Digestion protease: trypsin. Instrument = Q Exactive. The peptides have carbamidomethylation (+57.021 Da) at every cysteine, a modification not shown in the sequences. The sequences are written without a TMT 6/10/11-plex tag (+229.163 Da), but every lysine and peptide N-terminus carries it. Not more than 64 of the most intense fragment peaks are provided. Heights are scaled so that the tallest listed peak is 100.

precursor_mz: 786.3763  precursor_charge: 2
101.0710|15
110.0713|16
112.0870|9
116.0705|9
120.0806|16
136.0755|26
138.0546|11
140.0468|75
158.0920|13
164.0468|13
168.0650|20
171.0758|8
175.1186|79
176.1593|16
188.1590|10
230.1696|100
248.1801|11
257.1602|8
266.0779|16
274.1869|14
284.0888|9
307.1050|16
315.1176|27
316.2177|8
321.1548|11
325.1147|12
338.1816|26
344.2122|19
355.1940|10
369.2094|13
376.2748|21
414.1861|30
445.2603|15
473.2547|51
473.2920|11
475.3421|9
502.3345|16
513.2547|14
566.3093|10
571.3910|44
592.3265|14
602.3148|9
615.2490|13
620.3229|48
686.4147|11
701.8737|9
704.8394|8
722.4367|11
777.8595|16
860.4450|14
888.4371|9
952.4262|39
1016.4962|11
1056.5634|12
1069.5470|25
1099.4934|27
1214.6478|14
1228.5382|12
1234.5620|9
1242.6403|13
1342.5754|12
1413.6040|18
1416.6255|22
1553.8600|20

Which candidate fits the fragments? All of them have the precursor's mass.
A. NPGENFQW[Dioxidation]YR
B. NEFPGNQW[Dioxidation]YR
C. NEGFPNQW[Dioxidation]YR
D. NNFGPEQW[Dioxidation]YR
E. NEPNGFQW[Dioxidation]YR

Answer: B

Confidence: 90%
Matched peaks: 230.1696 [tag ion], 175.1186 [y1], 473.2547 [b2], 620.3229 [b3], 952.4262 [y7], 1099.4934 [y8], 338.1816 [y2], 136.0755 [imm. Y], 344.2122 [b1], 777.8595 [precursor-NH3^2+], 120.0806 [imm. F], 445.2603 [a2], 101.0710 [imm. Q], 860.4450 [a6], 592.3265 [a3], 615.2490 [internal PGNQW[Dioxidation]], 158.0920 [y1-NH3], 1228.5382 [y9], 1016.4962 [b7], 321.1548 [y2-NH3], 1234.5620 [b8], 888.4371 [b6], 602.3148 [b3-H2O], 112.0870 [imm. R-NH3], 316.2177 [a1]